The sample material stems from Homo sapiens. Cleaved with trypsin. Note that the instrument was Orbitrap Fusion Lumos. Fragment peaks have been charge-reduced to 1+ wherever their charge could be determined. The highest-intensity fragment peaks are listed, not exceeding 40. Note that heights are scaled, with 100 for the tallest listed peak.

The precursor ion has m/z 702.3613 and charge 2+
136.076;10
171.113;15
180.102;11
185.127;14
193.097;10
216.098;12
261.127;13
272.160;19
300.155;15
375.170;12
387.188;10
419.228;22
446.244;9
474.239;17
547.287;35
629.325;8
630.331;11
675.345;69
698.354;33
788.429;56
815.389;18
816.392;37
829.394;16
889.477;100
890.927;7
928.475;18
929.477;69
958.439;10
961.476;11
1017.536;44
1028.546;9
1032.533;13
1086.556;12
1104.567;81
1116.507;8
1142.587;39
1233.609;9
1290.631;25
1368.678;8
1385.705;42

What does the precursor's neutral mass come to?
Taking the proton mass 1.00728 off the m/z and then multiplying by 2 gives 1402.708 Da.

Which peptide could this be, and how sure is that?
LGESQTLQQFSR[Label:13C(6)15N(4)]
Est. probability: 99%

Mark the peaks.
- y_7, 889.477
- y_9, 1104.567
- y_5, 675.345
- y_6, 788.429
- y_8, 1017.536
- y_4, 547.287
- y_11, 1290.631
- y_3, 419.228
- y_2, 272.160
- b_3, 300.155
- b_2, 171.113
- y_1, 185.127
- int SQ, 216.098
- y_9-H2O, 1086.556
- b_4, 387.188
- y_10, 1233.609